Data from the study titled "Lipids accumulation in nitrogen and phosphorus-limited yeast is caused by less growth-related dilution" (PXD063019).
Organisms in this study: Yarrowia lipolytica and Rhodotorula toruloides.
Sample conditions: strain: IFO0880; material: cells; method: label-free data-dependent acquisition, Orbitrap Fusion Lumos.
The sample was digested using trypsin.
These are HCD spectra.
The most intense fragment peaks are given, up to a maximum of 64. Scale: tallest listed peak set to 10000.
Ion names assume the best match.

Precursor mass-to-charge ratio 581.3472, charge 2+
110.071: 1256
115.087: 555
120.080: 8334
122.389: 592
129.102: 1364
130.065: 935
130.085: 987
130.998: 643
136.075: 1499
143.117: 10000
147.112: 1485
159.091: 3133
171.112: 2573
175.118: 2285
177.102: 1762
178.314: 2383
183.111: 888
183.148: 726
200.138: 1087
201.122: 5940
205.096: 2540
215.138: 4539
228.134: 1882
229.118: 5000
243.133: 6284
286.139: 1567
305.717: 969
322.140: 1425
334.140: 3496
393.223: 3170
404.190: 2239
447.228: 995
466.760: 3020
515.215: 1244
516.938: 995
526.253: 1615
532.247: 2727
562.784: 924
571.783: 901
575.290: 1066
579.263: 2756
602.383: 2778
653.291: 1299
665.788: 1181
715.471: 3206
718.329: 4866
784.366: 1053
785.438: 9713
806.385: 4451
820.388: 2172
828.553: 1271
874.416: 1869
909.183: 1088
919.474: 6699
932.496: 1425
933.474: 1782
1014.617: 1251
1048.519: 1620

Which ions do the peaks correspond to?
147.112 -> y1 +K, 602.383 -> y6, 715.471 -> y7 +I, 828.553 -> y8 +L, 1014.617 -> y10 +GE, 205.096 -> b2 +FG, 334.140 -> b3 +E, 447.228 -> b4 +L, 129.102 -> y1-H2O, 130.085 -> y1-NH3, 177.102 -> a2, 120.080 -> imm. F

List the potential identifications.
FGELIGLVSVK
Confidence in the match: 99%
Could also be: none

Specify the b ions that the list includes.
b2, b3 and b4.